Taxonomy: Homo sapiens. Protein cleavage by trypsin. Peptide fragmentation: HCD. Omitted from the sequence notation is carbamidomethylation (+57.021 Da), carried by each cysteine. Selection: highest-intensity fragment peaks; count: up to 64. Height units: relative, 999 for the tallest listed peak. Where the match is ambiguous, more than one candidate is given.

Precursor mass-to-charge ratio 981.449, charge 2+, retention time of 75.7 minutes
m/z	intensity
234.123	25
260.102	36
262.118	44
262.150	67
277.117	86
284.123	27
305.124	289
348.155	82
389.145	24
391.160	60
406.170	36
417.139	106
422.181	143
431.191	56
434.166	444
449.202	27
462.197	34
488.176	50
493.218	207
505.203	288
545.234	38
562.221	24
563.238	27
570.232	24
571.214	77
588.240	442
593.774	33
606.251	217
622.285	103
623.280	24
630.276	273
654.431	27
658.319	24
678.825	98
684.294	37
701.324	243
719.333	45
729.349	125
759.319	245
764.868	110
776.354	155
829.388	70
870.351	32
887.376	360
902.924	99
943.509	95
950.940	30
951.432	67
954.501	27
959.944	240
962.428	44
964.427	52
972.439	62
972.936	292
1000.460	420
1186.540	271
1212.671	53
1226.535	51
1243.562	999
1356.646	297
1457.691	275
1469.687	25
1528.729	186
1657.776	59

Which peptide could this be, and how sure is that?
(+43.01)-NFEATLGWLQEHACSR (99%)

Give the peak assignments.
[(262.150, "y2"), (422.181, "y3"), (493.218, "y4"), (630.276, "y5"), (759.319, "y6"), (887.376, "y7"), (1000.460, "y8"), (1186.540, "y9"), (593.774, "y9²⁺"), (1243.562, "y10"), (622.285, "y10²⁺"), (1356.646, "y11"), (678.825, "y11²⁺"), (1457.691, "y12"), (729.349, "y12²⁺"), (1528.729, "y13"), (764.868, "y13²⁺"), (1657.776, "y14"), (829.388, "y14²⁺"), (902.924, "y15²⁺"), (305.124, "b2"), (434.166, "b3"), (505.203, "b4"), (606.251, "b5"), (719.333, "b6"), (776.354, "b7"), (962.428, "b8"), (1469.687, "b12"), (870.351, "y7-NH3"), (1226.535, "y10-NH3"), (417.139, "b3-NH3"), (488.176, "b4-NH3"), (588.240, "b5-H2O"), (701.324, "b6-H2O"), (406.170, "a3"), (972.439, "precursor-H2O²⁺"), (972.936, "precursor-NH3²⁺"), (277.117, "int FE"), (348.155, "int FEA"), (449.202, "int FEAT")]

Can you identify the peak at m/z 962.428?
The signal at m/z 962.428 corresponds to b8, namely the first 8 residues (NFEATLGW), charge 1+.

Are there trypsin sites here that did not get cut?
No site was missed.

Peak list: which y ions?
y2, y3, y4, y5, y6, y7, y8, y9, y10, y11, y12, y13, y14 and y15.